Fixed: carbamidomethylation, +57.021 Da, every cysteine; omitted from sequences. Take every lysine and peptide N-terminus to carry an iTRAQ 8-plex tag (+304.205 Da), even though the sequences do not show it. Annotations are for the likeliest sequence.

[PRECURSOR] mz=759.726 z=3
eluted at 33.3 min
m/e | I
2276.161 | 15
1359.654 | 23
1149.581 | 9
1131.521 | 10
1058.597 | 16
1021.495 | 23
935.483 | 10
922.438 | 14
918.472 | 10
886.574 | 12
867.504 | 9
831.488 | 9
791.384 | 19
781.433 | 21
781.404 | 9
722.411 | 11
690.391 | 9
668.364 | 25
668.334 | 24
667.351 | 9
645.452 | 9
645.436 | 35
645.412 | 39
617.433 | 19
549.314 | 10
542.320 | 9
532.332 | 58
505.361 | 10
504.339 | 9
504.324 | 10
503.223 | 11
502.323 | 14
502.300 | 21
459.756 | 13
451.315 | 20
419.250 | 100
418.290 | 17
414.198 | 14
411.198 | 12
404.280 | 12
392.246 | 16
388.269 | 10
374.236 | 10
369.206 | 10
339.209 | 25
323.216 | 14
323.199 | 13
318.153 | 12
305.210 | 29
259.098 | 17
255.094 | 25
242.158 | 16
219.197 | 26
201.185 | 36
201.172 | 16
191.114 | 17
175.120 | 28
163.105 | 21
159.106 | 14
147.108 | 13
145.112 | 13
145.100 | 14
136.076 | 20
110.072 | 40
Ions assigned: [(175.12, "y1"), (502.30, "y4"), (791.38, "y7"), (922.44, "y8"), (1021.50, "y9"), (392.25, "b1"), (668.36, "b3"), (781.43, "b4"), (459.76, "b5 2+"), (110.07, "Imm-H")]
Ranking:
#1 SFELHPIQVMSSDDLVR [99%]
Calculated monoisotopic mass: 2276.1778 Da; Explained intensity: 19%; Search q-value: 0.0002; Organism: Arachis hypogaea; Order not shown by the fragments: F2-E3, P6-Q8, S11-D13, D14-V16

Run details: Biological source: Arachis hypogaea. Sample conditions: run type: fraction series; material: shell; extract: high-pH reversed-phase peptide fraction; itraq channels: mixed treatment conditions. Digestion was done with trypsin. Acquired on TripleTOF 5600.